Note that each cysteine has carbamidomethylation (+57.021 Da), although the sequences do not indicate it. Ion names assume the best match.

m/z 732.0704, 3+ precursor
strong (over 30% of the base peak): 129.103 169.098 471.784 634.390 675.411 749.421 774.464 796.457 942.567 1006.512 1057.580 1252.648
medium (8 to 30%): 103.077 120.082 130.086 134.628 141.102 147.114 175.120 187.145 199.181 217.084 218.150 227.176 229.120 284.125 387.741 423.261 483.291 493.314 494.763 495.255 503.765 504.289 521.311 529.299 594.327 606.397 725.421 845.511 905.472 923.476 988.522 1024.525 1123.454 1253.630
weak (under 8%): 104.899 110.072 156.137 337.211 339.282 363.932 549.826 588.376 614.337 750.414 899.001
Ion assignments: -
Peptide: none found
Observed mass: 2193.189 Da

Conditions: Species of origin: Homo sapiens. Sample details: run type: fraction series; material: kidney cortex biopsy, pooled; fraction: gel slice 17. Proteins were digested with trypsin. Measurements were performed with Q Exactive HF as the instrument.